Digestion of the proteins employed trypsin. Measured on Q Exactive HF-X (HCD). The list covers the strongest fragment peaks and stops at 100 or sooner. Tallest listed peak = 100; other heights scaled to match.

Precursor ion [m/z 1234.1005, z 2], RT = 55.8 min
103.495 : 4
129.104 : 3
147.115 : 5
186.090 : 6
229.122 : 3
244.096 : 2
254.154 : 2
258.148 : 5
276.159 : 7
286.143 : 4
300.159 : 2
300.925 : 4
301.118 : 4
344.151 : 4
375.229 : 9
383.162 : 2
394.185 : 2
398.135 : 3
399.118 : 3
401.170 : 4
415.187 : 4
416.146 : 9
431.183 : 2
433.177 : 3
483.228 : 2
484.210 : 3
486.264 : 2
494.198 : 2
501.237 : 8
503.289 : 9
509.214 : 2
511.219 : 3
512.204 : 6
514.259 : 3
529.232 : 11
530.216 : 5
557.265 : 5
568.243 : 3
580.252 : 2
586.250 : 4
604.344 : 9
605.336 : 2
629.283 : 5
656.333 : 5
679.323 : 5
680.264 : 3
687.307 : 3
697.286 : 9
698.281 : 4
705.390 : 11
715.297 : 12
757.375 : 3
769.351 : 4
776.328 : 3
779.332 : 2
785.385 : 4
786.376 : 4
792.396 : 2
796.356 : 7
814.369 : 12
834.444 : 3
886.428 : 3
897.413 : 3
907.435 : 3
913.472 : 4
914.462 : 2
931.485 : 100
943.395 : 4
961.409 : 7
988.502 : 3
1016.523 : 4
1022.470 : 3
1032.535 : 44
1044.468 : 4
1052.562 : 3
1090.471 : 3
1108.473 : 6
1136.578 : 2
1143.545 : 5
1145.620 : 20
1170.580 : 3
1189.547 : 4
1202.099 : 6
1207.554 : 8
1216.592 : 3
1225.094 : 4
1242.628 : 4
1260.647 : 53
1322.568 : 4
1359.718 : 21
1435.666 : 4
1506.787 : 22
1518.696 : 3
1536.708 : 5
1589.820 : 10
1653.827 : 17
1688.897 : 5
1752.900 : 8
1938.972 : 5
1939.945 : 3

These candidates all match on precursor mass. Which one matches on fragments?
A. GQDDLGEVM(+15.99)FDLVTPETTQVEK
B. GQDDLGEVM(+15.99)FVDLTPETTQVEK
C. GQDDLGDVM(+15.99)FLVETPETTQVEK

Option B: GQDDLGEVM(+15.99)FVDLTPETTQVEK. b and y ions that find a matching peak: 23 for A, 27 for B and 17 for C.

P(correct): 99%
Labelled peaks: y1 147.12, y2 276.16, y3 375.23, y4 503.29, y5 604.34, y6 705.39, y8 931.49, y9 1032.54, y10 1145.62, y11 1260.65, y12 1359.72, y13 1506.79, y14 1653.83, y15 1752.90, y17 1938.97, b2 186.09, b3 301.12, b4 416.15, b5 529.23, b6 586.25, b7 715.30, b8 814.37, b9 961.41, b10 1108.47, b11 1207.55, b12 1322.57, b13 1435.67, b14 1536.71, y1-H2O 129.10, y2-H2O 258.15, y4-NH3 486.26, y8-H2O 913.47, y8-NH3 914.46, y11-H2O 1242.63, y14-CH4SO 1589.82, y15-CH4SO 1688.90, b4-H2O 398.14, b4-NH3 399.12, b5-H2O 511.22, b5-NH3 512.20, b6-H2O 568.24, b7-H2O 697.29, b8-H2O 796.36, b9-CH4SO 897.41, b9-H2O 943.40, b10-H2O 1090.47, b11-CH4SO 1143.55, b14-H2O 1518.70, a5 501.24, a7 687.31, a8 786.38, precursor-CH4SO²⁺ 1202.10, precursor-H2O²⁺ 1225.09, int(DL) 229.12, int(QD) 244.10, int(DLG) 286.14, int(LGE) 300.16, int(DDL) 344.15, int(VM(+15.99)F) 394.19, int(DDLG) 401.17, int(DLGE) 415.19, int(GEVM(+15.99)) 433.18, int(M(+15.99)FVD) 509.21, int(PETTQ) 557.27, int(PETTQV) 656.33